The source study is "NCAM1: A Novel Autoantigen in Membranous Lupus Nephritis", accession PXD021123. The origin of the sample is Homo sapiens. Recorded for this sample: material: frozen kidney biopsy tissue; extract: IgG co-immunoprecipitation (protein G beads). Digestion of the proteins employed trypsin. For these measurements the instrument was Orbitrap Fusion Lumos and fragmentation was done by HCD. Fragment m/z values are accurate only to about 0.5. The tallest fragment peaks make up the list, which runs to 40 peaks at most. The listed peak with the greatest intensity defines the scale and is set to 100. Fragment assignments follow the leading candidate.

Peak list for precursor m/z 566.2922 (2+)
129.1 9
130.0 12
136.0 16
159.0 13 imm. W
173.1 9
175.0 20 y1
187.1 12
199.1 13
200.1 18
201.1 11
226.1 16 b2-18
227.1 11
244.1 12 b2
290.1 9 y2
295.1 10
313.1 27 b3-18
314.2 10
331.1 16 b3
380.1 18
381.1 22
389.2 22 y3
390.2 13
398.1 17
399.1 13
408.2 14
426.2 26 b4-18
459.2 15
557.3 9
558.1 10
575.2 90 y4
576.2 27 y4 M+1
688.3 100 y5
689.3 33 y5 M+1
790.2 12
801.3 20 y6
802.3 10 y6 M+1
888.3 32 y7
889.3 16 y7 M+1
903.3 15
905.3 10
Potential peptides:
* ENSIIWVDR, probability 99%
Mods: none
Backbone bonds with an ion: 7 of 8
Protein: Low-density lipoprotein receptor-related protein 2 (LRP2, P98164)
Residues: 2287-2295
Species: Homo sapiens
Measured neutral mass: 1130.570 Da
Peptide ends: one end was not made by the enzyme